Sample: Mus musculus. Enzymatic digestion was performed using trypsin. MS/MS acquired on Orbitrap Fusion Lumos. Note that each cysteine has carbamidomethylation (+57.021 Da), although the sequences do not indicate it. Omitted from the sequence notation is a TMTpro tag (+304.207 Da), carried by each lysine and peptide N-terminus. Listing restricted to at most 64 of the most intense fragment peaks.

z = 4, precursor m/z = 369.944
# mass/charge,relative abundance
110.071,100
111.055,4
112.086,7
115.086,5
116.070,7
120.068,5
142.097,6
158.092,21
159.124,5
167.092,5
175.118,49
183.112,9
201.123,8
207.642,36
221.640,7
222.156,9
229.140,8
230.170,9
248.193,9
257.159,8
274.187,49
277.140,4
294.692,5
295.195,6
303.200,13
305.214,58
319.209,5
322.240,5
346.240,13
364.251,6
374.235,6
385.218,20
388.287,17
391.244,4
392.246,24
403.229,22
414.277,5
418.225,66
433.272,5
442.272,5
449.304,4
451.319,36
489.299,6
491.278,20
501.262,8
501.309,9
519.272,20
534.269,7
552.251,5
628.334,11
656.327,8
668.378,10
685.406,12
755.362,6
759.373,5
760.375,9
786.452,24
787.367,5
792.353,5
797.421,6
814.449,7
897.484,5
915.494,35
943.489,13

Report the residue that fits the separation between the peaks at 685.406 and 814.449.
For a gap of 129.043, the match is glutamate (E), with residue mass 129.043.

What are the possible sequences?
SHREEMEVR (prob. 99%)

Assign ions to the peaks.
175.118  y(1)
274.187  y(2)
403.229  y(3)
534.269  y(4)
792.353  y(6)
392.246  b(1)
685.406  b(3)
229.140  b(3)^3+
814.449  b(4)
943.489  b(5)
158.092  y(1)-NH3
257.159  y(2)-NH3
385.218  y(3)-H2O
668.378  b(3)-NH3
797.421  b(4)-NH3
364.251  a(1)
501.309  a(2)
786.452  a(4)
915.494  a(5)
552.251  internal HREE
110.071  imm(H)
112.086  imm(R-NH3)
305.214  intact tag

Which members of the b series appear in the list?
b1, b3, b4 and b5.

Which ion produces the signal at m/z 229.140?
What appears at m/z 229.140 is b(3)^3+, namely the first 3 residues (SHR), charge 3+.